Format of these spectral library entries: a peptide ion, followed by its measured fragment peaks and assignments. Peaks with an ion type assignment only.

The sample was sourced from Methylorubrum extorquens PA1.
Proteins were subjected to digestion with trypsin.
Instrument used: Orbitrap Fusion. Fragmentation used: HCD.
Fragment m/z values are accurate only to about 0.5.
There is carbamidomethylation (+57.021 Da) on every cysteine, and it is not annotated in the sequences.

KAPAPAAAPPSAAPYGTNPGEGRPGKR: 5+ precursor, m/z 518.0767
136.09 = 194 imm Y
175.08 = 125 y1
335.92 = 236 y6^2
368.14 = 83 b4
477.20 = 486 y9^2
496.17 = 386 y14^3
536.26 = 146 b6
572.57 = 82 y17^3
607.45 = 224 b7
608.31 = 78 b7 13C
613.31 = 179 y5
637.19 = 999 y19^3
678.45 = 249 b8
679.40 = 48 b8 13C
694.88 = 200 y13^2
743.65 = 497 y14^2
858.24 = 110 y17^2
906.47 = 70 y18^2
1225.80 = 48 y12
Probability correct: 99%

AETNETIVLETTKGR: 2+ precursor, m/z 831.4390
173.19 = 79 a2
175.09 = 55 y1
201.12 = 220 b2
232.17 = 112 y2
284.05 = 53 b3-H2O
302.14 = 78 b3
360.11 = 83 y3
399.22 = 84 b4-NH3
416.16 = 62 b4
461.11 = 117 y4
527.25 = 88 b5-H2O
545.20 = 107 b5
559.37 = 128 y10^2
562.30 = 261 y5
563.30 = 89 y5 13C
624.08 = 116 y11^2
628.28 = 166 b6-H2O
646.42 = 131 b6
681.03 = 229 y12^2
691.40 = 311 y6
692.54 = 74 y6 13C
731.60 = 445 y13^2
741.47 = 87 b7-H2O
759.53 = 82 b7
804.57 = 709 y7
805.60 = 130 y7 13C
822.34 = 229 p-H2O^2
840.50 = 120 b8-H2O
858.54 = 86 b8
903.64 = 999 y8
904.62 = 304 y8 13C
1016.58 = 451 y9
1017.60 = 93 y9 13C
1117.80 = 492 y10
1118.72 = 118 y10 13C
1246.68 = 93 y11
1284.74 = 56 b12-H2O
Probability correct: 99%